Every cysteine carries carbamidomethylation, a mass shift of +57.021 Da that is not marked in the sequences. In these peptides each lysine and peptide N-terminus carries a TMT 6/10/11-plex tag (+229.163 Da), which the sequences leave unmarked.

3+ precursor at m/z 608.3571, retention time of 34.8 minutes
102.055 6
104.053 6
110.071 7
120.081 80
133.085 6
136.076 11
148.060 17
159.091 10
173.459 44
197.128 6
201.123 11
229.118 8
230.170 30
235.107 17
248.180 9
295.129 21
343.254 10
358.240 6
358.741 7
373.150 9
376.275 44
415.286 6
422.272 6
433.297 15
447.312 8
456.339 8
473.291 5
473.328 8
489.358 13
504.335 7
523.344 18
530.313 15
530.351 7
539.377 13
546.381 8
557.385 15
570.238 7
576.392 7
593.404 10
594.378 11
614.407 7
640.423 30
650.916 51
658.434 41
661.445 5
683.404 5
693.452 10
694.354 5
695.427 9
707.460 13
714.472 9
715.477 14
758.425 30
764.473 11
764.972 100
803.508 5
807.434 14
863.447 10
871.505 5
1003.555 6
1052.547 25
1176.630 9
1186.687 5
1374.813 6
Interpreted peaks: 102.06: immonium E, 120.08: immonium F, 148.06: y1, 201.12: int DL-CO, 229.12: int DL, 230.17: tag ion, 295.13: y2, 343.25: b1, 415.29: int GK, 456.34: b2, 473.29: int KD, 530.31: int GKD, 539.38: b3-H2O, 557.39: b3, 593.40: b7^2, 640.42: b4-H2O, 650.92: b8^2, 658.43: b4, 707.46: b9^2, 764.97: b10^2, 1052.55: y7
Top candidate: LLTTIGKDLDFE, probability 99%
Modifications: only the fixed ones
Formula: C78[13C]8H141N15[15N]2O25
Theoretical neutral mass: 1822.0494 Da
Intensity explained: 53%
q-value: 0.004
Observed mass: 1822.049 Da
Cleavage: one end was not made by the enzyme

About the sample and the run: Source organism: Homo sapiens. Conditions of this sample: material: sperm from semen; clinical group: normal. Proteins were cut into peptides with trypsin. MS/MS on Orbitrap Fusion, fragmentation by HCD.